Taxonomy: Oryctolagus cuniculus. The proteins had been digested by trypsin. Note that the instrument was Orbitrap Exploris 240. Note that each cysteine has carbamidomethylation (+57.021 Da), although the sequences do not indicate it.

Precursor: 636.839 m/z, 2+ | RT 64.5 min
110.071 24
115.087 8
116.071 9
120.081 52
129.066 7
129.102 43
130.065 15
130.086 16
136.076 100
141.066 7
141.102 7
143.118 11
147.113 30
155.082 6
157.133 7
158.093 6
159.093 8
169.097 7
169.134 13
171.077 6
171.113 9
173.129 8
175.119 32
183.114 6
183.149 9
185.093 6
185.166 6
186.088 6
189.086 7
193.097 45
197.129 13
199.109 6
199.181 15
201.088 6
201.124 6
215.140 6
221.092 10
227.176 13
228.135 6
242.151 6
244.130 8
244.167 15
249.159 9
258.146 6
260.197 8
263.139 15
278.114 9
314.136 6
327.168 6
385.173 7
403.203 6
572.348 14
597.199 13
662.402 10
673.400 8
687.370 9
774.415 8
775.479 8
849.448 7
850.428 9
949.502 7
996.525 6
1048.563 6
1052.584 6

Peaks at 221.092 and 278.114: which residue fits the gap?
Delta = 57.022; match: glycine (G) (residue mass 57.021).

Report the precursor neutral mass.
The m/z less the proton mass (1.00728), all multiplied by 2, is 1271.663 Da.

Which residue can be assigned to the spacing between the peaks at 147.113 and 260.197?
The residue matching the gap of 113.084 is leucine or isoleucine (L/I), residue mass 113.084.

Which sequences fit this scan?
GYGGYIASMILK (very strong)

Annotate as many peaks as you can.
[(147.113, "y_1 +K"), (260.197, "y_2 +L"), (775.479, "y_7"), (1052.584, "y_10 +GGY"), (221.092, "b_2 +GY"), (278.114, "b_3 +G"), (129.102, "y_1-H2O"), (130.086, "y_1-NH3"), (193.097, "a_2"), (403.203, "IASM internal"), (136.076, "imm. Y")]

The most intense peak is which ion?
The peak at m/z 136.076 is the ion imm. Y, which here means the immonium ion of tyrosine.

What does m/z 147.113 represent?
The signal at m/z 147.113 corresponds to y_1, namely the last residue (K), charge 1+.

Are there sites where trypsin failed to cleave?
Missed sites: 0.